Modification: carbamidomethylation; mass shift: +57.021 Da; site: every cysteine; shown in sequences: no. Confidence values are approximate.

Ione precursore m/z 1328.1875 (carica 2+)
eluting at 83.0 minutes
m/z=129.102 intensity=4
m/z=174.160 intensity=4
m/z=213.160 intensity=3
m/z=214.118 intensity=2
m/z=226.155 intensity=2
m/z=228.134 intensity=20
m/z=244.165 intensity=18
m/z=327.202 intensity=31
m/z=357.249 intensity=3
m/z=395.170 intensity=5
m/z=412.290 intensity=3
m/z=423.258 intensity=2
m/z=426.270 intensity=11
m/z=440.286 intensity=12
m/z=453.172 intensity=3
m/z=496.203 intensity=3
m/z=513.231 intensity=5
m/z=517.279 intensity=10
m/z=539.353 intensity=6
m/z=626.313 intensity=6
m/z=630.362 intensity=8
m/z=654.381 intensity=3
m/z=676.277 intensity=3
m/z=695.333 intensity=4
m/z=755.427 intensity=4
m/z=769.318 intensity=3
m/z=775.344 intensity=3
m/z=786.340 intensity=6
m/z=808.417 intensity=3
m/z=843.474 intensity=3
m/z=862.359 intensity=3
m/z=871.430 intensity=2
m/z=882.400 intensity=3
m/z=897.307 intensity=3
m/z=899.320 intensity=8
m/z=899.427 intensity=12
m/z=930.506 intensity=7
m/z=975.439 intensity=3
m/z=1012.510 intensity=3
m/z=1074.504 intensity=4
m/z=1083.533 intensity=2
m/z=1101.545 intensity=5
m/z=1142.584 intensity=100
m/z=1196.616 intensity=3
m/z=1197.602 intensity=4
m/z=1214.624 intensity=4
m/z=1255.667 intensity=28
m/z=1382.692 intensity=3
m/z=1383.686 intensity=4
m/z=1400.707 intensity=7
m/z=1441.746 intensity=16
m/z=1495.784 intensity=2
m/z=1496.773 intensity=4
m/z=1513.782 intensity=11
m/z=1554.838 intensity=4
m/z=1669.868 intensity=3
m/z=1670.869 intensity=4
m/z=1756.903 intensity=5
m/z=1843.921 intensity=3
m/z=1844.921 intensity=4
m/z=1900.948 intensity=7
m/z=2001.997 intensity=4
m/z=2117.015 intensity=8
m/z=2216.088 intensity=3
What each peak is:
244.165 y2
357.249 y3
517.279 y4
630.362 y5
843.474 y7
930.506 y8
1142.584 y10
1255.667 y11
1441.746 y12
1554.838 y13
1669.868 y14
1756.903 y15
1843.921 y16
1900.948 y17
2001.997 y18
2117.015 y19
2216.088 y20
228.134 b2
327.202 b3
440.286 b4
539.353 b5
654.381 b6
755.427 b7
1101.545 b11
1214.624 b12
1400.707 b13
1513.782 b14
129.102 y1-18
226.155 y2-18
423.258 b4-17
1083.533 b11-18
1196.616 b12-18
1197.602 b12-17
1382.692 b13-18
1383.686 b13-17
1495.784 b14-18
1496.773 b14-17
412.290 a4
213.160 internal VI
214.118 internal NV
426.270 internal NVIV
513.231 internal PDSNV
626.313 internal PDSNVI
1670.869 y14+i
1844.921 y16+i
Best match: LNVIVDTGSSDLWIPDSNVICIPK (99%)
Modifications: only the fixed ones | Mass error: -0.8 ppm | Matched intensity: 84% | Cleavages seen: 19 of 23 | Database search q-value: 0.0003 | Protein: Secreted aspartic protease 5 (SAP5, P43094) | Species: Candida albicans

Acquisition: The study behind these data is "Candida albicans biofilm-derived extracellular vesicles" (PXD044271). The sample material stems from Candida albicans. Conditions of this sample: strain: SC5314; material: biofilm-derived extracellular vesicles; medium: RPMI 1640 with HEPES; time: 48 h biofilm growth. Proteolysis was carried out with trypsin. Mass spectrometer used: Q Exactive HF.